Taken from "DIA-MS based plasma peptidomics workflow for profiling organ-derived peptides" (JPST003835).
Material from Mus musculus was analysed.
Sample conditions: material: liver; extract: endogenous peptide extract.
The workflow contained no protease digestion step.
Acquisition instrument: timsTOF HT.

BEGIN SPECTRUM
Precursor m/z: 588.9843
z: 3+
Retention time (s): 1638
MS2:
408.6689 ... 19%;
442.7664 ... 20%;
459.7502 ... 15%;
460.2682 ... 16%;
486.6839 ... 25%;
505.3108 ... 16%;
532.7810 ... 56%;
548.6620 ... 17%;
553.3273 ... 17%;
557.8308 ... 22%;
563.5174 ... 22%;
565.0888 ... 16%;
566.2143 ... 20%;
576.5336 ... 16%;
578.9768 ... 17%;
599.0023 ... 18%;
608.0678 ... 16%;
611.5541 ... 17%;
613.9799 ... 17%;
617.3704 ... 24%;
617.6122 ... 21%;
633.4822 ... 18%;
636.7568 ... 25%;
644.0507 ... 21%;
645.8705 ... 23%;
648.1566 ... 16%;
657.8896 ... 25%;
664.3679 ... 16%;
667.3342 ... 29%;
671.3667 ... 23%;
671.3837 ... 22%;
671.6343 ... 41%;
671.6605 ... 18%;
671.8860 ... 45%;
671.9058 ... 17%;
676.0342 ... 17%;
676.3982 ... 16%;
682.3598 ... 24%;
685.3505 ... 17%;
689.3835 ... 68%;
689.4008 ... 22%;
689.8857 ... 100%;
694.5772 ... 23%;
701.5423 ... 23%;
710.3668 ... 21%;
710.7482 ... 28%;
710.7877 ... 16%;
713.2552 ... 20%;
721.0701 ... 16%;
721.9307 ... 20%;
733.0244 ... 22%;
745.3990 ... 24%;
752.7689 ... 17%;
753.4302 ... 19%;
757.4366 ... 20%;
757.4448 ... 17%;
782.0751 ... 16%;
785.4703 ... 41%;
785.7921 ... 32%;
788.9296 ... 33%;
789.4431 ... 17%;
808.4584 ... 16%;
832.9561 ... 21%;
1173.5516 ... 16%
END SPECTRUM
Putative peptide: TSAQSILFM[Oxidation]AKVNNPK, 90%
Mods: oxidation on M9 | Share of listed intensity explained: 20% | Cleavages seen: 4 of 15 | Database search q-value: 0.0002 | From protein: Serine protease inhibitor A3K (Serpina3k, P07759) | Position in protein: 403-418 | Organism: Mus musculus | Neutral mass: 1763.931 Da
Fragment annotation: 532.7810 is y9^2, 645.8705 is y11^2, 689.3835 is y12^2, 689.8857 is y12^2 M+1, 753.4302 is y7-17, 788.9296 is y14^2